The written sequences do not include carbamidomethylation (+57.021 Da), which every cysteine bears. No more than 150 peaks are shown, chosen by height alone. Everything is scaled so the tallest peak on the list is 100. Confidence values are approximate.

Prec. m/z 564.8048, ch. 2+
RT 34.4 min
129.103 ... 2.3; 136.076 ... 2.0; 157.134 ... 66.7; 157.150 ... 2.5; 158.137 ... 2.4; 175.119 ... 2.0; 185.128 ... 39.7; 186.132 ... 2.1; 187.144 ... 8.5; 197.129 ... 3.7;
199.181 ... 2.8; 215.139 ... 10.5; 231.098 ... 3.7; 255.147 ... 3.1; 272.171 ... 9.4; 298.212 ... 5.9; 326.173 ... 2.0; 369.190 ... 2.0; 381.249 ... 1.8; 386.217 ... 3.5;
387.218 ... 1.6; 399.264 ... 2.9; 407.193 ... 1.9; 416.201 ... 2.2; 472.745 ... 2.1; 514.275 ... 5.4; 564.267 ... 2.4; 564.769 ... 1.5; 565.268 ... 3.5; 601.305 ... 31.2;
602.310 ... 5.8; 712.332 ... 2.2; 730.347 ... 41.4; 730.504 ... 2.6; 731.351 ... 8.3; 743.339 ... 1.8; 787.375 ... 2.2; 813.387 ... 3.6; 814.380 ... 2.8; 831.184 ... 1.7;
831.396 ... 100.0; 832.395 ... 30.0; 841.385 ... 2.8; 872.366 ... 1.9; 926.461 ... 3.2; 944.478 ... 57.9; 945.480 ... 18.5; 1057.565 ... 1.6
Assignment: AIITESQNPR
Conf.: 0.99
Intensity explained: 93%
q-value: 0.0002
From protein: Ig-like domain-containing protein (RvY_08838-1, A0A1D1V7D9)
Measured neutral mass: 1127.595 Da
Ion assignments:
mz,ion
175.119,y1
272.171,y2
386.217,y3
514.275,y4
601.305,y5
730.347,y6
831.396,y7
416.201,y7 2+
944.478,y8
472.745,y8 2+
1057.565,y9
185.128,b2
298.212,b3
399.264,b4
255.147,y2-NH3
369.190,y3-NH3
712.332,y6-H2O
813.387,y7-H2O
407.193,y7-H2O 2+
926.461,y8-H2O
381.249,b4-H2O
157.134,a2
187.144,int IT-CO
197.129,int IT-H2O
215.139,int IT
231.098,int TE
158.137,a2 iso1
186.132,b2 iso1
387.218,y3 iso1
602.310,y5 iso1
731.351,y6 iso1
832.395,y7 iso1
945.480,y8 iso1

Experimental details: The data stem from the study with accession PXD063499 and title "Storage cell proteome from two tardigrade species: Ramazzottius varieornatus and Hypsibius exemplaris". Organisms in this study: Ramazzottius varieornatus and Hypsibius exemplaris. Storage cells from 100 starved adults per replicate isolated in HBSS, filtered (35 µm), processed with iST kit (lysis, trypsin digestion); nanoLC C18 120 min gradient, Orbitrap Exploris 480 with FAIMS (CV -45/-60), DDA HCD. Conditions of this sample: material: storage cells; treatment: starved 48 h. The proteins had been digested by trypsin. The fragmentation method was HCD, and the measurements were made on Orbitrap Exploris 480.